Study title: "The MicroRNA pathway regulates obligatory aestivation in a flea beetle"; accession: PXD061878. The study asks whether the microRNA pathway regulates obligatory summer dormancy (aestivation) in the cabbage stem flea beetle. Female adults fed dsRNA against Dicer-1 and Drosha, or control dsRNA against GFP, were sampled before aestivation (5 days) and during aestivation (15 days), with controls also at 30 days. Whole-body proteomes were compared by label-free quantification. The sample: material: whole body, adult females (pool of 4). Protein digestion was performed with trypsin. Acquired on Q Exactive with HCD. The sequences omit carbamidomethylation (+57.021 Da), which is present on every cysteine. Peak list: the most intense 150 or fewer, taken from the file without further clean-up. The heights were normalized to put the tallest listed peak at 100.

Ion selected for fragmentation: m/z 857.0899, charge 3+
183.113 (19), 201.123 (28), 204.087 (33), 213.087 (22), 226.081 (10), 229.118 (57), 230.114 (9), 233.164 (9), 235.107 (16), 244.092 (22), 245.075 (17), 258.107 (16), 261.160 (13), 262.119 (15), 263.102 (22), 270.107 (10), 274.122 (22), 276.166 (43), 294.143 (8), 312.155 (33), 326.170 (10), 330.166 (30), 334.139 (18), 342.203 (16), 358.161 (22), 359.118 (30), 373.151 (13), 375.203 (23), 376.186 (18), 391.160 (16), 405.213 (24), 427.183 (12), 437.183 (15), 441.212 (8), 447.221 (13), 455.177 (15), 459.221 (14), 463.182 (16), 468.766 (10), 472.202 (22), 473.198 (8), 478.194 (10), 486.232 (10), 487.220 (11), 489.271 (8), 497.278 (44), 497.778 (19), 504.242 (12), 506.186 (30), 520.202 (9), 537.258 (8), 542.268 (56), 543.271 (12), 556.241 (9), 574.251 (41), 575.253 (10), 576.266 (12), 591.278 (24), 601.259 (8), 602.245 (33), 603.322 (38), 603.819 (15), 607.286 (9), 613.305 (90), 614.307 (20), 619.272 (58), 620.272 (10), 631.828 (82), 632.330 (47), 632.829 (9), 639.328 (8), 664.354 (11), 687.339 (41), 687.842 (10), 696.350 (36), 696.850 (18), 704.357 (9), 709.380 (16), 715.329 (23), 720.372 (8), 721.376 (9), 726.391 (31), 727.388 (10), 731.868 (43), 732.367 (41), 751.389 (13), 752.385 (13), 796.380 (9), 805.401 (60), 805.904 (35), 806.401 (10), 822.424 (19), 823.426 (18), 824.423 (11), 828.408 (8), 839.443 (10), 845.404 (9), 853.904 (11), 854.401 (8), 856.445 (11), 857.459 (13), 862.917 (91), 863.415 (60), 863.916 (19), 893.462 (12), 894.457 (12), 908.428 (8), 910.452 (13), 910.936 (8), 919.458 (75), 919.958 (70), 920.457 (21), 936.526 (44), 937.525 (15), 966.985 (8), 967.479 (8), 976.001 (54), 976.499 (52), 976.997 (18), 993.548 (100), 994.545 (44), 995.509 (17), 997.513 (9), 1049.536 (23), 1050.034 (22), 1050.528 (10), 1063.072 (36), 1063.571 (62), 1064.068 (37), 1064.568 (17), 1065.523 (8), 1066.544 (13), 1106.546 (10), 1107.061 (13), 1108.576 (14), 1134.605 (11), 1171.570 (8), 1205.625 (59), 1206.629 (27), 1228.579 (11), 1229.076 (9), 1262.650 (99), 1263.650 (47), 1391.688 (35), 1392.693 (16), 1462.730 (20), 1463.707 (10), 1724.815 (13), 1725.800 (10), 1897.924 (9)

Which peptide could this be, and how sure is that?
LDENFLIDFAEGPDGPLLAHETR - near certain, 99%

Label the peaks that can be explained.
993.548 [y9] | 1262.650 [y12] | 862.917 [y16²⁺] | 613.305 [y5] | 631.828 [y12²⁺] | 919.458 [y17²⁺] | 919.958 [y17²⁺ M+1] | 805.401 [y15²⁺] | 863.415 [y16²⁺ M+1] | 1205.625 [y11] | 619.272 [b5] | 229.118 [b2] | 542.268 [y4] | 976.001 [y18²⁺] | 976.499 [y18²⁺ M+1] | 1263.650 [y12 M+1] | 632.330 [y12²⁺ M+1] | 936.526 [y8] | 497.278 [y9²⁺] | 994.545 [y9 M+1] | 731.868 [y14²⁺] | 276.166 [y2] | 687.339 [y13-H2O²⁺] | 732.367 [y14²⁺ M+1] | 603.322 [y11²⁺] | 696.350 [y13²⁺] | 1391.688 [y13] | 805.904 [y15²⁺ M+1] | 602.245 [b5-NH3] | 726.391 [y6] | 506.186 [DENF internal] | 359.118 [DEN internal] | 330.166 [a3] | 201.123 [a2] | 1206.629 [y11 M+1] | 591.278 [a5] | 405.213 [y3] | 375.203 [NFL internal] | 1049.536 [y19²⁺] | 715.329 [b6-NH3] | 358.161 [b3] | 213.087 [PD internal] | 472.202 [b4] | 1050.034 [y19²⁺ M+1] | 244.092 [EN internal] | 263.102 [DF internal] | 920.457 [y17²⁺ M+2] | 1462.730 [y14] | 614.307 [y5 M+1] | 863.916 [y16²⁺ M+2] | 497.778 [y9²⁺ M+1] | 334.139 [DFA internal] | 976.997 [y18²⁺ M+2] | 376.186 [IDF internal] | 696.850 [y13²⁺ M+1] | 245.075 [DE internal] | 391.160 [ENF internal] | 342.203 [LID internal] | 235.107 [DF-CO internal] | 258.107 [AEG internal] | 1392.693 [y13 M+1] | 463.182 [DFAE internal] | 455.177 [b4-NH3] | 937.525 [y8 M+1] | 262.119 [NF internal] | 603.819 [y11²⁺ M+1] | 1108.576 [y10] | 373.151 [ENF-H2O internal] | 910.452 [y17-H2O²⁺] | 447.221 [IDFA internal] | 1724.815 [y16] | 261.160 [FL internal] | 504.242 [ENFL internal] | 543.271 [y4 M+1] | 853.904 [y16-H2O²⁺] | 1106.546 [y20²⁺] | 620.272 [b5 M+1] | 226.081 [EN-H2O internal] | 687.842 [y13-H2O²⁺ M+1] | 468.766 [y8²⁺] | 270.107 [GPD internal] | 727.388 [y6 M+1] | 1050.528 [y19²⁺ M+2] | 806.401 [y15²⁺ M+2] | 632.829 [y12²⁺ M+2] | 233.164 [FL-CO internal] | 601.259 [b5-H2O] | 489.271 [FLID internal] | 854.401 [y16-H2O²⁺ M+1] | 828.408 [b7-NH3]